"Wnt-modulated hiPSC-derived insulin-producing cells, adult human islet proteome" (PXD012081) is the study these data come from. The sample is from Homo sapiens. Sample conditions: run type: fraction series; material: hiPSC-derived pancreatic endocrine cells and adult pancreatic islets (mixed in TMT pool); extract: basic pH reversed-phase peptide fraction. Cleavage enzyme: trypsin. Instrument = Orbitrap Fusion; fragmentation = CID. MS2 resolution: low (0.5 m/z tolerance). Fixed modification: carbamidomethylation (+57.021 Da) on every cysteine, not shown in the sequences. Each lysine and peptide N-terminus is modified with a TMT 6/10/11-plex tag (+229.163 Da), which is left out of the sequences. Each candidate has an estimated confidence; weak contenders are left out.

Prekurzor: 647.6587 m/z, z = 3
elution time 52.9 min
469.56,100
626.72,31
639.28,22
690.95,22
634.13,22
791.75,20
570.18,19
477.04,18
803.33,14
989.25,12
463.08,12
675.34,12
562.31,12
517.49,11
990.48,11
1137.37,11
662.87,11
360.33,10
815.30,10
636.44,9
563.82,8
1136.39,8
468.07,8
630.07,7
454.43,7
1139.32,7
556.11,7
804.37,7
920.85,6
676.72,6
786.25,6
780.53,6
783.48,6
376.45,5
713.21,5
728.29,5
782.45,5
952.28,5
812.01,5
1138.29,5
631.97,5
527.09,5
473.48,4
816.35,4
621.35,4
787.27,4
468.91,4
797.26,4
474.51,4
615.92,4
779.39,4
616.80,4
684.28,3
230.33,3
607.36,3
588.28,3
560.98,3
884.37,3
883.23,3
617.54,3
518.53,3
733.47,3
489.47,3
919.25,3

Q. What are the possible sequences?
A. MGVPNSHWQLSDANR, probability 0.99

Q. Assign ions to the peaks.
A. 360.33 y3, 562.31 y5, 675.34 y6, 803.33 y7, 989.25 y8, 563.82 y9(2+), 607.36 y10(2+), 517.49 b3, 728.29 b5, 815.30 b6, 477.04 b7(2+), 570.18 b8(2+), 634.13 b9(2+), 791.75 b12(2+), 469.56 y12-H2O(3+), 518.53 b3 isotope, 804.37 y7 isotope, 816.35 b6 isotope

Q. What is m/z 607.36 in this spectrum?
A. The peak at m/z 607.36 comes from y10(2+), that is, the last 10 residues (SHWQLSDANR), charge 2+.

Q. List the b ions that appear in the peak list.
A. b3, b5, b6, b7, b8, b9 and b12.

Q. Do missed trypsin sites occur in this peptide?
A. None.

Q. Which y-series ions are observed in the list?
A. y3, y5, y6, y7, y8, y9 and y10.